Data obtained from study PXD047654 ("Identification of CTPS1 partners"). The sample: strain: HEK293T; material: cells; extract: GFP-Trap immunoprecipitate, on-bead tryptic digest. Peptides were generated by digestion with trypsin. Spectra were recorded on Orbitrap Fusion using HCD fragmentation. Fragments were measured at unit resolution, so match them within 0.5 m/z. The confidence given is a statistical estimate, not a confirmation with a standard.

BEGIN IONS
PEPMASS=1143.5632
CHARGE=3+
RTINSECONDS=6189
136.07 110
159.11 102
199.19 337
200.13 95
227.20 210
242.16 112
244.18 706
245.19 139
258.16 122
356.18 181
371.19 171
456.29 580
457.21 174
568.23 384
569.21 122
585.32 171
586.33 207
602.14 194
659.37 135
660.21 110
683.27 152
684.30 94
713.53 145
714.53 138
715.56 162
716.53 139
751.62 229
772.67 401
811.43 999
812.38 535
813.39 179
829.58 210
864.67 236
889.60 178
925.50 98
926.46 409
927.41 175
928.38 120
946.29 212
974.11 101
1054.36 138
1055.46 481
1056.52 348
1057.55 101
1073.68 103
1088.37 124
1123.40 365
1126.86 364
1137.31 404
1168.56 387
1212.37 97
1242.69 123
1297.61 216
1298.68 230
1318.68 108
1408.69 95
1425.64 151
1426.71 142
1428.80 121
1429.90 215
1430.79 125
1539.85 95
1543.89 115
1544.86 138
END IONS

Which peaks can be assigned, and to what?
ion	m/z
y2 +PK	244.18
y5 +EPD	585.32
y7 +PE	811.43
y8 +D	926.46
y9 +E	1055.46
y10 +I	1168.56
y11 +E	1297.61
y12 +Q	1425.64
y12^2	713.53
b2 +LI	227.20
b12	1242.69
b13 +W	1428.80
b14 +D	1543.89
b14^2	772.67
b16^2 +IA	864.67
b17^2 +Y	946.29
y12-NH3	1408.69
a2	199.19
y4 or b5	456.29
immonium Y	136.07
immonium W	159.11
y7 isotope	812.38
y8 isotope	927.41
y9 isotope	1056.52
y12 isotope	1426.71
b14 isotope	1544.86

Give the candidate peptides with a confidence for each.
LITGASDSELRVWDIAYLQEIEDPEEPDPK
Conf.: near certain
Other possibilities: none